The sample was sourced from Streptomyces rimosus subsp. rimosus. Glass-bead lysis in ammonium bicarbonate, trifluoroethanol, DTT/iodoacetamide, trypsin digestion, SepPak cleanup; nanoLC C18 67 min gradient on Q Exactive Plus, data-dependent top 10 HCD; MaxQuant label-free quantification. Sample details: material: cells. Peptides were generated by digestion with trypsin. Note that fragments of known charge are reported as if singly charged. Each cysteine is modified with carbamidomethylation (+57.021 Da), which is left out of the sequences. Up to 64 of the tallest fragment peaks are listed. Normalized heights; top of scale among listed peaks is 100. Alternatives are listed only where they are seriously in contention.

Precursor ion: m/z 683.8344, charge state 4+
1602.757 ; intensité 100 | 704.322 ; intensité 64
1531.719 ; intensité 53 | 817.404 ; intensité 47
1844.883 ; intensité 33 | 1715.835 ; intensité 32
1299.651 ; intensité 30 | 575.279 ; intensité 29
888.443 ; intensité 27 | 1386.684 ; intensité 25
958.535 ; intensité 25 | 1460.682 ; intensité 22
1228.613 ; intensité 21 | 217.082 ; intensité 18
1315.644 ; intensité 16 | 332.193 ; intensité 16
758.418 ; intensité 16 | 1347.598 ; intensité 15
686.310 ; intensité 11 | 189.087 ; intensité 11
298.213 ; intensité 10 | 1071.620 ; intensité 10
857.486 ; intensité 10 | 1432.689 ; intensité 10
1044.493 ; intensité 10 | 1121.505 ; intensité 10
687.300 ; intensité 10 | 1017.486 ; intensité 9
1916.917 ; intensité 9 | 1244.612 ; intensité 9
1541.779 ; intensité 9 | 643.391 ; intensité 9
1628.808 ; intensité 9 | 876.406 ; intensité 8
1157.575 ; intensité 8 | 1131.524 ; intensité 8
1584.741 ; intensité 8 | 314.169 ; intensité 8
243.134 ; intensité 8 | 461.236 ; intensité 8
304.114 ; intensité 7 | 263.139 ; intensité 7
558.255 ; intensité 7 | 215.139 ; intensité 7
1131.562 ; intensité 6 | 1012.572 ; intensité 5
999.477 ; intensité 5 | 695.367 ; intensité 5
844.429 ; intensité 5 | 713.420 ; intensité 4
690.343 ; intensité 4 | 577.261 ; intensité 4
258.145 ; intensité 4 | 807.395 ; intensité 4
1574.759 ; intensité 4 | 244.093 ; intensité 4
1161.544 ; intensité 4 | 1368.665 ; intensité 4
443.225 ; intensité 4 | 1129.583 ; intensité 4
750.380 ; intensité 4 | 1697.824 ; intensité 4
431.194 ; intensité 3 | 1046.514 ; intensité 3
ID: SESPAFDLHHPEIAALEALENEGQK 99%
Modified residues: none | Elemental formula: C119H182N32O42 | Share of listed intensity explained: 67% | Bonds covered: 14 of 24 | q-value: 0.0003
Annotation:
189.087 → a2
215.139 → internal-EI-CO
217.082 → b2
243.134 → internal-EI
244.093 → internal-EN
258.145 → y2-NH3
304.114 → b3
314.169 → internal-EIA
332.193 → y3
431.194 → internal-PAFD
443.225 → y4-H2O
461.236 → y4
558.255 → y5-NH3
575.279 → y5
686.310 → y6-H2O
687.300 → y6-NH3
704.322 → y6
817.404 → y7
888.443 → y8
999.477 → y9-H2O
1017.486 → y9
1121.505 → b10
1157.575 → y21-H2O++
1347.598 → b12
1432.689 → a13
1460.682 → b13
1531.719 → b14
1574.759 → a15
1584.741 → b15-H2O
1602.757 → b15
1697.824 → b16-H2O
1715.835 → b16
1844.883 → b17